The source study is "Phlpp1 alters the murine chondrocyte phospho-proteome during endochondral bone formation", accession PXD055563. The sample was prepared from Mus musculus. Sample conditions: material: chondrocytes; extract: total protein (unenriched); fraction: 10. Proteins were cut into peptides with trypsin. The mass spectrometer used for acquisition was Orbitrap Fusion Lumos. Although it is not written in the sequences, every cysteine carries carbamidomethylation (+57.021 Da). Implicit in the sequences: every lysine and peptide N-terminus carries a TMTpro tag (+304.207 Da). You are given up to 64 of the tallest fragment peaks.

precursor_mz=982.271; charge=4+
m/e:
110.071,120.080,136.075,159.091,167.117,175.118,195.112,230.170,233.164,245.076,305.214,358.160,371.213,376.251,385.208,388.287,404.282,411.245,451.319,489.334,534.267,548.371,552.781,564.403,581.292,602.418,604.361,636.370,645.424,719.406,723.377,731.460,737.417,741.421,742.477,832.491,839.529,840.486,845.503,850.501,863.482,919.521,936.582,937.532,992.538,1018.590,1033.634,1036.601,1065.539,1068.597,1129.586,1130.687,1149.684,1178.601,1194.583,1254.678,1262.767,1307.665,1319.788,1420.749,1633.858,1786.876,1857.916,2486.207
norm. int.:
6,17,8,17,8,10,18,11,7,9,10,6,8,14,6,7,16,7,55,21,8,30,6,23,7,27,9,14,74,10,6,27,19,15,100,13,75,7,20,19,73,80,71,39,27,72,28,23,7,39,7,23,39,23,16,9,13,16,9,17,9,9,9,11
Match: ALLENM[Oxidation]EGLFLAVDEIVDGGVILESDPQQVVHR [fairly confident, 90%]
Elemental formula: C167[13C]7H282N42[15N]2O56S | Calculated mass: 3925.0468 Da | Intensity explained: 25% | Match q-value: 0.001 | Observed mass: 3925.055 Da
Explained peaks:
y7: 863.482
b3: 602.418
b4: 731.460
b6: 992.538
b8: 1178.601
b2: 489.334
b5: 845.503
y12: 1420.749
F immonium: 120.080
y11: 1307.665
y10: 1194.583
b1: 376.251
whole tag: 305.214
y1: 175.118
y15: 1633.858
y9: 1065.539
y3: 411.245
H immonium: 110.071
internal-IVDG: 385.208
internal-DEI: 358.160
Probably mixed in: VMTTLSVLLGVDLGSMDEEEEAATPPPPPPPK [z=4] - y1 451.319, y2 548.371, b3 636.370, y3 645.424, b4 737.417, y4 742.477, y5 839.529, b5 850.501, y6 936.582, b6 937.532, y7 1033.634, b7 1036.601, y8 1130.687, b8 1149.684, b9 1262.767, b10 1319.788